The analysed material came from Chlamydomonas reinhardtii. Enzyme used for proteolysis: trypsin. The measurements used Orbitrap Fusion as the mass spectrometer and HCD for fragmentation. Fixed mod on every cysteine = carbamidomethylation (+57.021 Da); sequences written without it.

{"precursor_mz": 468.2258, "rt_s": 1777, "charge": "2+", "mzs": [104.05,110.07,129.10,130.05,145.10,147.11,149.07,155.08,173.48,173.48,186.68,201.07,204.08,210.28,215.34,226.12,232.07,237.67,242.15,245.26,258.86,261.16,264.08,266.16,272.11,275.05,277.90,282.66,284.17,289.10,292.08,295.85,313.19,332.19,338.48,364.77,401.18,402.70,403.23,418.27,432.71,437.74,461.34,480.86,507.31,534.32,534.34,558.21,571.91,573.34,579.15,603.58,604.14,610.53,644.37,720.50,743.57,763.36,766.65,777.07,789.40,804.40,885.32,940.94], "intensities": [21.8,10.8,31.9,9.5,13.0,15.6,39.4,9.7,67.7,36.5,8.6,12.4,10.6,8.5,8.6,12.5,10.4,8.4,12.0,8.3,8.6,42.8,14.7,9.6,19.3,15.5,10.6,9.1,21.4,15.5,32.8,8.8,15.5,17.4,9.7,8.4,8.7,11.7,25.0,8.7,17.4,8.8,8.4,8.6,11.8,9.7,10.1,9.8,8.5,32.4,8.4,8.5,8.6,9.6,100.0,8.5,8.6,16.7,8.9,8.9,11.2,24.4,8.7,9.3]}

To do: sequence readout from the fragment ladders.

In neutral form, the 2+ precursor at m/z 468.2258 has a mass of 934.437 Da.

With water plus a proton (19.018) as the starting point, the y ladder from the C-terminus reads:
y1 147.11: +128.09 = K
y2 261.16: +114.05 = N
y3 332.19: +71.03 = A
y4 403.23: +71.04 = A
y6 573.34: +170.11 = possibly A + V, or G + L/I
y7 644.37: +71.03 = A
y8 804.40: +160.03 = C(+57.02)
Subtracting the last y ion from MH+: 131.04 = M

These singly charged ions give only part of the sequence: MCA[170.11]AANK.

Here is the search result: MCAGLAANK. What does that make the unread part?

170.11 Da is GL, whose residues add up to 170.106.
The whole peptide comes to 934.436 Da, against 934.437 measured.

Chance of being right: 0.99
Fragment matches: 147.11 -> y1, 261.16 -> y2, 332.19 -> y3, 403.23 -> y4, 573.34 -> y6, 644.37 -> y7, 804.40 -> y8, 402.70 -> y8++, 292.08 -> b2, 129.10 -> y1-H2O, 264.08 -> a2, 242.15 -> internal AGL, 289.10 -> internal CAG, 313.19 -> internal AGLA, 104.05 -> imm(M)